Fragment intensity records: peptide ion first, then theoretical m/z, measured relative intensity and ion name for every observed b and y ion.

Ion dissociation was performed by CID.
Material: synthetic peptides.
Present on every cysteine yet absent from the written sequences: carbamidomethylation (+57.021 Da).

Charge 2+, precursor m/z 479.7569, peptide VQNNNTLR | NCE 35
```text
	859.438 : 1 = y7+
	784.395 : 3 = b7+
	731.379 : 100 = y6+
	671.311 : 3 = b6+
	617.337 : 14 = y5+
	570.263 : 3 = b5+
	503.294 : 6 = y4+
	456.220 : 7 = b4+
	430.223 : 26 = y7++
	389.251 : 6 = y3+
	366.193 : 3 = y6++
	342.177 : 3 = b3+
	288.203 : 5 = y2+
	228.134 : 28 = b2+
	175.119 : 8 = y1+
```

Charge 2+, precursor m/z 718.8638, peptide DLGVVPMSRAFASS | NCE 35
```text
	1244.646 : 7 = b12+
	1208.609 : 1 = y12+
	1173.609 : 11 = b11+
	1052.519 : 31 = y10+
	1026.540 : 6 = b10+
	955.503 : 5 = b9+
	953.451 : 100 = y9+
	799.402 : 2 = b8+
	725.358 : 1 = y7+
	666.342 : 50 = b13++
	661.350 : 1 = y13++
	638.326 : 4 = y6+
	622.826 : 29 = b12++
	604.808 : 5 = y12++
	587.308 : 7 = b11++
	581.329 : 1 = b6+
	526.763 : 5 = y10++
	513.774 : 1 = b10++
	484.277 : 34 = b5+
	482.225 : 4 = y5+
	478.255 : 1 = b9++
	477.229 : 2 = y9++
	411.187 : 3 = y4+
	385.208 : 24 = b4+
	286.140 : 8 = b3+
	264.119 : 1 = y3+
	229.118 : 3 = b2+
```

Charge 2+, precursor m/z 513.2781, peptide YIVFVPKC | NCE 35
```text
	862.486 : 3 = y7+
	847.508 : 3 = b7+
	749.401 : 100 = y6+
	650.333 : 58 = y5+
	622.360 : 32 = b5+
	523.292 : 8 = b4+
	503.265 : 41 = y4+
	424.257 : 4 = b7++
	404.196 : 43 = y3+
	376.223 : 28 = b3+
	375.204 : 13 = y6++
	277.155 : 61 = b2+
	179.048 : 4 = y1+
```

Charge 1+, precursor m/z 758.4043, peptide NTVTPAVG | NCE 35
```text
	683.372 : 100 = b7+
	584.304 : 12 = b6+
	543.314 : 3 = y6+
	513.267 : 1 = b5+
	444.245 : 19 = y5+
	416.214 : 12 = b4+
	343.198 : 63 = y4+
	315.166 : 1 = b3+
```

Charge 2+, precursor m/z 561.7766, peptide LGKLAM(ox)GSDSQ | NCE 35
```text
	1009.462 : 11 = y10+
	976.477 : 80 = b10+
	952.440 : 13 = y9+
	889.445 : 100 = b9+
	824.345 : 27 = y8+
	774.418 : 52 = b8+
	711.261 : 27 = y7+
	687.386 : 14 = b7+
	640.224 : 63 = y6+
	630.364 : 92 = b6+
	505.235 : 23 = y10++
	493.189 : 54 = y5+
	488.742 : 21 = b10++
	483.329 : 69 = b5+
	476.724 : 14 = y9++
	445.226 : 24 = b9++
	436.167 : 11 = y4+
	412.292 : 30 = b4+
	349.135 : 11 = y3+
	344.197 : 1 = b7++
	299.208 : 18 = b3+
	242.168 : 3 = b5++
	234.108 : 34 = y2+
	171.113 : 3 = b2+
```

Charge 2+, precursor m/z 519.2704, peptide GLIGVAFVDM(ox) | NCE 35
```text
	872.488 : 4 = b9+
	757.461 : 17 = b8+
	754.344 : 10 = y7+
	697.323 : 2 = y6+
	658.392 : 12 = b7+
	598.254 : 100 = y5+
	527.217 : 20 = y4+
	511.324 : 42 = b6+
	440.287 : 81 = b5+
	380.149 : 11 = y3+
	341.218 : 2 = b4+
	284.197 : 3 = b3+
	281.080 : 17 = y2+
	171.113 : 1 = b2+
	166.053 : 5 = y1+
```

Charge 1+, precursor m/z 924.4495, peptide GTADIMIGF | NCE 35
```text
	867.428 : 4 = y8+
	766.380 : 2 = y7+
	759.371 : 40 = b8+
	702.349 : 100 = b7+
	695.343 : 3 = y6+
	589.265 : 26 = b6+
	580.316 : 2 = y5+
	467.232 : 9 = y4+
	458.225 : 15 = b5+
```

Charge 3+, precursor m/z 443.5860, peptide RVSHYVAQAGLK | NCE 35
```text
	849.483 : 10 = y8+
	813.437 : 1 = b7+
	742.399 : 2 = b6+
	686.420 : 54 = y7+
	643.331 : 13 = b5+
	591.823 : 5 = b11++
	587.351 : 90 = y6+
	535.281 : 16 = b10++
	516.314 : 9 = y5+
	506.770 : 8 = b9++
	493.775 : 1 = y9++
	480.268 : 100 = b4+
	471.251 : 7 = b8++
	425.245 : 12 = y8++
	407.222 : 9 = b7++
	388.255 : 6 = y4+
	371.703 : 29 = b6++
	343.209 : 6 = b3+
	322.169 : 70 = b5++
	317.218 : 3 = y3+
	256.177 : 1 = b2+
	240.638 : 13 = b4++
	147.113 : 3 = y1+
```

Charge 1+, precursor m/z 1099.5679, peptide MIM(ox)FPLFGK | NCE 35
```text
	968.527 : 2 = y8+
	953.462 : 14 = b8+
	896.441 : 39 = b7+
	855.443 : 19 = y7+
	749.372 : 24 = b6+
	708.408 : 34 = y6+
	636.288 : 9 = b5+
	561.340 : 100 = y5+
	539.236 : 6 = b4+
	464.287 : 2 = y4+
	392.167 : 9 = b3+
	351.203 : 9 = y3+
```

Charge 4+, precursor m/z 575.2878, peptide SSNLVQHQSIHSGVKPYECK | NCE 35
```text
	948.973 : 2 = y16++
	899.439 : 2 = y15++
	835.409 : 6 = y14++
	801.921 : 4 = b15++
	766.384 : 3 = b7+
	737.873 : 23 = b14++
	708.693 : 100 = y18+++
	702.851 : 18 = y12++
	696.302 : 8 = y5+
	670.679 : 38 = y17+++
	664.669 : 10 = b18+++
	659.335 : 4 = y11++
	632.984 : 54 = y16+++
	621.655 : 3 = b17+++
	616.313 : 3 = b11++
	602.793 : 5 = y10++
	599.962 : 7 = y15+++
	567.301 : 8 = b16+++
	557.275 : 6 = y14+++
	547.783 : 2 = b10++
	534.263 : 8 = y9++
	511.589 : 2 = y13+++
	501.267 : 3 = b5+
	490.747 : 2 = y8++
	468.903 : 2 = y12+++
	439.892 : 1 = y11+++
	402.198 : 12 = b4+
	348.655 : 7 = y5++
	327.501 : 1 = y8+++
	307.143 : 7 = y2+
	289.114 : 4 = b3+
	175.071 : 2 = b2+
```

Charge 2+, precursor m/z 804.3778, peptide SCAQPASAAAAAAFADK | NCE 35
```text
	1461.643 : 1 = b16+
	1360.686 : 5 = y15+
	1346.616 : 1 = b15+
	1289.648 : 5 = y14+
	1275.579 : 4 = b14+
	1161.590 : 100 = y13+
	1128.510 : 6 = b13+
	1064.537 : 4 = y12+
	1057.473 : 5 = b12+
	993.500 : 10 = y11+
	986.436 : 4 = b11+
	915.399 : 4 = b10+
	906.468 : 9 = y10+
	844.362 : 4 = b9+
	835.431 : 8 = y9+
	773.325 : 9 = b8+
	764.394 : 10 = y8+
	760.862 : 3 = y16++
	702.288 : 5 = b7+
	693.357 : 8 = y7+
	680.846 : 2 = y15++
	645.328 : 4 = y14++
	622.320 : 6 = y6+
	615.255 : 5 = b6+
	581.299 : 4 = y13++
	551.282 : 8 = y5+
	544.218 : 2 = b5+
	480.245 : 6 = y4+
	447.166 : 18 = b4+
	333.177 : 3 = y3+
	319.107 : 8 = b3+
	248.070 : 5 = b2+
```

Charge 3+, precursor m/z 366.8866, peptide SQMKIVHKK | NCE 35
```text
	624.419 : 7 = y5+
	588.317 : 11 = b5+
	511.335 : 26 = y4+
	506.310 : 7 = y8++
	476.773 : 41 = b8++
	475.233 : 11 = b4+
	442.281 : 100 = y7++
	412.267 : 26 = y3+
	376.761 : 7 = y6++
	347.138 : 19 = b3+
	344.197 : 7 = b6++
	312.713 : 7 = y5++
	275.208 : 4 = y2+
	256.171 : 4 = y4++
	216.098 : 30 = b2+
	206.637 : 4 = y3++
	147.113 : 11 = y1+
```